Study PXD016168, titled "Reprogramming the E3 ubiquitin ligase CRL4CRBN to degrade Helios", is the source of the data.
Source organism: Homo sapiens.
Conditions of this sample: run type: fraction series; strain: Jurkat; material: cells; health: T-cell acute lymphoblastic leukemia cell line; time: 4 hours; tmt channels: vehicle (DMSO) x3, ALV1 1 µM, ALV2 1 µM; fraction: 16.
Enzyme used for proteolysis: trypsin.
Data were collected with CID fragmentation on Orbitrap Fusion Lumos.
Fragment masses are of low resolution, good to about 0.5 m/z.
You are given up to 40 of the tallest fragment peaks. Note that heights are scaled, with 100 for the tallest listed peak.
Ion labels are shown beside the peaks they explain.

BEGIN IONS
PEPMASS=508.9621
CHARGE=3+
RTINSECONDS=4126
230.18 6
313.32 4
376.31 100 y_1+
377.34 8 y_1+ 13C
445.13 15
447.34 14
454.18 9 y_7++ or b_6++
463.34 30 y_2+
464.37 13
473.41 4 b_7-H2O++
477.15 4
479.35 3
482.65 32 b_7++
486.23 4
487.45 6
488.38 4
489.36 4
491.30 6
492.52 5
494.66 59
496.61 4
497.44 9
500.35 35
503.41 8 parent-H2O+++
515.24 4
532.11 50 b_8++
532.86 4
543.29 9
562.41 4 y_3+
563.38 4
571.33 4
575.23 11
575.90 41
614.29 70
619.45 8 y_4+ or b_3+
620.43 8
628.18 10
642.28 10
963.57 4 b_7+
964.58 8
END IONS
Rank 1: (+229.16)-EM(+15.99)ISSLGVSK(+229.16), probability 90%
Chemical formula: C60[13C]8H119N13[15N]2O21S | Monoisotopic mass: 1523.8635 Da | Share of listed intensity explained: 41% | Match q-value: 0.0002 | Precursor neutral mass: 1523.864 Da | Order taken from the database: E1-G7